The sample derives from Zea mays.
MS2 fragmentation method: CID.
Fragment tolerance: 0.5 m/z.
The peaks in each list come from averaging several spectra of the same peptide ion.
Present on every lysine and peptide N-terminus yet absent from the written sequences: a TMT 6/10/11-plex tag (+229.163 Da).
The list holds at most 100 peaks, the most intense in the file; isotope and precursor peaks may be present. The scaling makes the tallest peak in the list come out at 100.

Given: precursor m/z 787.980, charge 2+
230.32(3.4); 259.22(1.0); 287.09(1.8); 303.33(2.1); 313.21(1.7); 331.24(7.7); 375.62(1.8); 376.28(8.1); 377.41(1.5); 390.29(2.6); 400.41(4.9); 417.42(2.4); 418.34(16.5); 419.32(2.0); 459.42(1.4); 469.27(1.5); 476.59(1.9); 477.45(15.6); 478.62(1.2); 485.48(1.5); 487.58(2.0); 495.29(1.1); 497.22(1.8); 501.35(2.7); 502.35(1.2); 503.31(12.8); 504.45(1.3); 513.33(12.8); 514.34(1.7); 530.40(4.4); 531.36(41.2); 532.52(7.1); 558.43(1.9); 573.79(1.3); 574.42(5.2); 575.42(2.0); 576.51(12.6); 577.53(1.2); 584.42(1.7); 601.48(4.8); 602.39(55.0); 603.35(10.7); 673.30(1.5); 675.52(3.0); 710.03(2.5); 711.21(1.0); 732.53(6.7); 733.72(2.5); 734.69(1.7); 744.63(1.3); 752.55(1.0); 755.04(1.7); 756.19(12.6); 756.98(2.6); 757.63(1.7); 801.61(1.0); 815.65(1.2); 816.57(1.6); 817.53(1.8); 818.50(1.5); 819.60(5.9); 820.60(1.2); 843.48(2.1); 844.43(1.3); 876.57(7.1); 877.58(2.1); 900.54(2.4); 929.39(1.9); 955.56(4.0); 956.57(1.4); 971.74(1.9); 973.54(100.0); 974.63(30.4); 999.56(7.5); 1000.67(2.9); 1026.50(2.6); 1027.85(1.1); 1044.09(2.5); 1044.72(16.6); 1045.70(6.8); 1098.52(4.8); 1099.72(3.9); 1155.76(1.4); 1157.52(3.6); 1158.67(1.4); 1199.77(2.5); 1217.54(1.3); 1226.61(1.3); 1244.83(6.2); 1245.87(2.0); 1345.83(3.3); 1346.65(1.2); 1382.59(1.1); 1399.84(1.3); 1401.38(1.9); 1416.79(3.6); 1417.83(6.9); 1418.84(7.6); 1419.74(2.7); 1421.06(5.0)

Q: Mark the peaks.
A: a(1)+ (303.33) | b(1)+ (331.24) | y(1)+ (376.28) | y(1)+ isotope (377.41) | a(2)+ (390.29) | b(2)-H2O+ (400.41) | b(2)+ (418.34) | b(2)+ isotope (419.32) | y(2)+ (477.45) | y(2)+ isotope (478.62) | a(3)+ (503.31) | b(3)-H2O+ (513.33) | b(3)-H2O+ isotope (514.34) | b(3)+ (531.36) | b(3)+ isotope (532.52) | a(4)+ (574.42) | y(3)+ (576.51) | y(3)+ isotope (577.53) | b(4)+ (602.39) | b(4)+ isotope (603.35) | y(4)+ (675.52) | y(5)+ (732.53) | y(5)+ isotope (733.72) | y(6)+ (819.60) | y(6)+ isotope (820.60) | b(7)+ (843.48) | b(7)+ isotope (844.43) | y(7)+ (876.57) | y(7)+ isotope (877.58) | b(8)+ (900.54) | y(8)-H2O+ (955.56) | y(8)+ (973.54) | y(8)+ isotope (974.63) | b(9)+ (999.56) | b(9)+ isotope (1000.67) | y(9)+ (1044.72) | y(9)+ isotope (1045.70) | b(10)+ (1098.52) | b(10)+ isotope (1099.72) | b(11)+ (1199.77) | y(11)+ (1244.83) | y(11)+ isotope (1245.87)

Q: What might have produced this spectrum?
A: TSLAPGSGVVTK [99%]

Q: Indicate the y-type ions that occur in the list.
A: y1, y2, y3, y4, y5, y6, y7, y8, y9 and y11.

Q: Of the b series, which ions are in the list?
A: b1, b2, b3, b4, b7, b8, b9, b10 and b11.